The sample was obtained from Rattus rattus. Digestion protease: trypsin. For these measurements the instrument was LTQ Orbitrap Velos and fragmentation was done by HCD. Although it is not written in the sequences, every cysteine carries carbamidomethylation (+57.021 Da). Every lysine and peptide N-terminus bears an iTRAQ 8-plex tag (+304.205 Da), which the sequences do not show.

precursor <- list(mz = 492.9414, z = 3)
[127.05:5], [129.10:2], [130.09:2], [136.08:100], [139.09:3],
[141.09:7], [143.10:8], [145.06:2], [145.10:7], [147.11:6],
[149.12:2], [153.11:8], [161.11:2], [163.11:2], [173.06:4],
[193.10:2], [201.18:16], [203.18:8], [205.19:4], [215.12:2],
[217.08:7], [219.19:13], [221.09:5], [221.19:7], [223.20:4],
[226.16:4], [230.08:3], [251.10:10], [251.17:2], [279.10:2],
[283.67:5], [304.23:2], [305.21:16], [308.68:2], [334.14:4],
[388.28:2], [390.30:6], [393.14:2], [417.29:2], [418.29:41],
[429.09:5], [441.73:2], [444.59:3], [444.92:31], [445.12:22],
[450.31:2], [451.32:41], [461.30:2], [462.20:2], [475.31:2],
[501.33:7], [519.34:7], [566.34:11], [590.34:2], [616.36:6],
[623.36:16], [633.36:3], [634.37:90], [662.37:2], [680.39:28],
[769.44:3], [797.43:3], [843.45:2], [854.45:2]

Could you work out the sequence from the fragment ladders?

The neutral mass calculated from the precursor m/z 492.9414 and charge 3+ is 1475.802 Da.

y series, read from the C-terminus, beginning at water plus a proton (19.018):
y1 451.32: +432.30 = K(+304.21)
y2 566.34: +115.02 = D
y3 623.36: +57.02 = G
y4 680.39: +57.03 = G
y5 843.45: +163.06 = Y
What remains between the final y ion and the whole peptide (MH+)? 633.36 = an unresolved gap

In the b series, reading runs from the N-terminus and begins at a proton (1.007):
b1 418.29: +417.28 = L/I with the terminal +304.21
b2 519.34: +101.05 = T
b3 634.37: +115.03 = D
b4 797.43: +163.06 = Y
b5 854.45: +57.02 = G
From the final b ion to the whole peptide (MH+ minus water): 604.35 = an unresolved gap

Peptide matched to the spectrum: ITDYGGDK, computed mass 1475.808 Da. The mass differences alone cannot distinguish L from I.

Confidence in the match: 0.99
Ion assignments: 136.08 imm Y, 145.06 int(GD-CO), 173.06 int(GD), 193.10 int(YG-CO), 217.08 int(TD), 221.09 int(YG), 226.16 y1^2, 230.08 int(GGD), 251.10 int(DY-CO), 279.10 int(DY), 283.67 y2^2, 305.21 cleaved tag, 390.30 a1, 393.14 int(DYGG), 418.29 b1, 451.32 y1, 501.33 b2-H2O, 519.34 b2, 566.34 y2, 616.36 b3-H2O, 623.36 y3, 634.37 b3, 662.37 y4-H2O, 680.39 y4, 769.44 a4, 797.43 b4, 843.45 y5, 854.45 b5